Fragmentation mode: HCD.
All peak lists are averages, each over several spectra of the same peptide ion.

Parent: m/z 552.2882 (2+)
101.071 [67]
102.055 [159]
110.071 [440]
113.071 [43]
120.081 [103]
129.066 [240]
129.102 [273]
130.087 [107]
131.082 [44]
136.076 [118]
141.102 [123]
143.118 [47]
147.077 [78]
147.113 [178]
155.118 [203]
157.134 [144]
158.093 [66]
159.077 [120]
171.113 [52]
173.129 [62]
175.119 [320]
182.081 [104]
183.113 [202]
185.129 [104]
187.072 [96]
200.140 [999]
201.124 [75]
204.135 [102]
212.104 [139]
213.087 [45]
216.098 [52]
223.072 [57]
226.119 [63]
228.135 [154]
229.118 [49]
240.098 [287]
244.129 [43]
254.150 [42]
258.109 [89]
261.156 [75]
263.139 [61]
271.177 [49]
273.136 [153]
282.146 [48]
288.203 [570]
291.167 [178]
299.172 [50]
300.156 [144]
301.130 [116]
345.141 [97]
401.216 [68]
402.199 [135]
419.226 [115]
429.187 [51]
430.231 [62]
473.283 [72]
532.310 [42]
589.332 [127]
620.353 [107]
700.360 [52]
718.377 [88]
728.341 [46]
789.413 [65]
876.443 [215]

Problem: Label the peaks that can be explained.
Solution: y1 147.113; y2 204.135; y3 291.167; y4 419.226; y5 532.310; y6 589.332; y7 718.377; y8 789.413; y9 876.443; b2 228.135; y1-H2O 129.102; y1-NH3 130.087; y4-H2O 401.216; y4-NH3 402.199; y7-H2O 700.360; a2 200.140; int AEG-H2O 240.098; int AEG 258.109; int EGL-H2O 282.146; int GLQ 299.172; int EGL 300.156; int SAEG 345.141; immonium Q 101.071; immonium E 102.055

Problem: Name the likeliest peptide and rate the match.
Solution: NISAEGLQSGK
ID confidence: confident
Other contenders: none

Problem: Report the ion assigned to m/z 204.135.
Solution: The signal at m/z 204.135 is annotated y2: the last 2 residues (GK), charge 1+.

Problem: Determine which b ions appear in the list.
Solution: b2.